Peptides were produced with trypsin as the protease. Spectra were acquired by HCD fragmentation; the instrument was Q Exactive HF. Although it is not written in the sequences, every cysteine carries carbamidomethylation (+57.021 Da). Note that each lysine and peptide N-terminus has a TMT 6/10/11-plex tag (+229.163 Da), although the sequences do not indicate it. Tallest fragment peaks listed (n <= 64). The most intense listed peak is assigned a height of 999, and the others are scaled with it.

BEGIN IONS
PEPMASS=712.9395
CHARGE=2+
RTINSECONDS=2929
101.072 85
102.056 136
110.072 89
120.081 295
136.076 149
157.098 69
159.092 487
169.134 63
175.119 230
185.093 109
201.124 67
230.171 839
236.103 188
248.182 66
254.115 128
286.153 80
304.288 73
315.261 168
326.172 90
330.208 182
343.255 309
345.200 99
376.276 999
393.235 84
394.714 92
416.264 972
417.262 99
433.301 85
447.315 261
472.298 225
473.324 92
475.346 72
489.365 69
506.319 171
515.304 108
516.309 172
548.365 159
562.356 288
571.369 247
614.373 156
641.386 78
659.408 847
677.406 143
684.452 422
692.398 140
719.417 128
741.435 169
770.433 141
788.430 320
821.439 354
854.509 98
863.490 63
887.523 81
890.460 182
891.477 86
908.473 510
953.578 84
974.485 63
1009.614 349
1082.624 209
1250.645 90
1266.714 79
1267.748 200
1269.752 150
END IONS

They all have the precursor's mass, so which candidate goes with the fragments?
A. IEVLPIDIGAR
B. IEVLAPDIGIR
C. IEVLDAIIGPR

IEVLPIDIGAR, candidate A.

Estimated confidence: high
Peak identities: 175.119 -> y1, 416.264 -> y4, 741.435 -> y7, 854.509 -> y8, 953.578 -> y9, 1082.624 -> y10, 343.255 -> b1, 472.298 -> b2, 571.369 -> b3, 684.452 -> b4, 1009.614 -> b7, 286.153 -> y3-17, 315.261 -> a1, 326.172 -> int(PID), 102.056 -> imm(E), 230.171 -> tag ion